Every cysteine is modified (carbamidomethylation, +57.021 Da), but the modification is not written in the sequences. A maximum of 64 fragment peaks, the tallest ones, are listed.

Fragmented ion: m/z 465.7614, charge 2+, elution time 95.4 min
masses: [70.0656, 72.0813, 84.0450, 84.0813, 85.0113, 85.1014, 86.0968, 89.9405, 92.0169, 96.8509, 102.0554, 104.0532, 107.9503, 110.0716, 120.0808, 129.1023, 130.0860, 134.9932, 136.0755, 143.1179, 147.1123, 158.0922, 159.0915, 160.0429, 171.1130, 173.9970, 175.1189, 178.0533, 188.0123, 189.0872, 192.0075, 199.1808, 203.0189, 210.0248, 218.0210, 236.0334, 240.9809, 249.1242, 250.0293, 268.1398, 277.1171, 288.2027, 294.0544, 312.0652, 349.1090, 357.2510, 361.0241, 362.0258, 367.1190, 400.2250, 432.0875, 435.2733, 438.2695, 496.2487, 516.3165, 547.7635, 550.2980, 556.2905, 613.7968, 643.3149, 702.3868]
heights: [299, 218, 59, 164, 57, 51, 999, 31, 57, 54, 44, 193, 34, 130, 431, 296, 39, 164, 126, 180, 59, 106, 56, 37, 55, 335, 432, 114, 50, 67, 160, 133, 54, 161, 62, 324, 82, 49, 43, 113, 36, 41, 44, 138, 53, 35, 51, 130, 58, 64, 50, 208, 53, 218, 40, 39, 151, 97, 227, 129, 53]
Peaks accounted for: [(175.1189, "y1"), (288.2027, "y2"), (435.2733, "y3"), (550.2980, "y4"), (268.1398, "b2"), (496.2487, "b4"), (643.3149, "b5"), (158.0922, "y1-NH3"), (84.0450, "a1"), (86.0968, "imm L/I"), (120.0808, "imm F")]
First choice: [Gln->pyro-Glu]-QRLDFLR
Match probability: 0.99
Modifications: cyclisation to pyroglutamate on the N-terminus | Mass error: -0.1 ppm | Matched intensity: 36% | Cleavages seen: 5 of 6

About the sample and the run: The sample under study is from Pseudomonas aeruginosa PAO1. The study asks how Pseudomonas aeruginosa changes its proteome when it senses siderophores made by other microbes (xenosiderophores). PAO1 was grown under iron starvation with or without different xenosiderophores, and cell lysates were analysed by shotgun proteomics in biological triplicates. Cells lysed by sonication; protein precipitated with ammonium acetate in methanol, reduced, alkylated and digested with trypsin; nanoLC-MS/MS on an EASY-nLC 1000 with a Q Exactive Plus, label-free shotgun proteomics. Sample details: strain: PAO1; material: cell lysate; medium: iron-starvation medium. Digested with trypsin.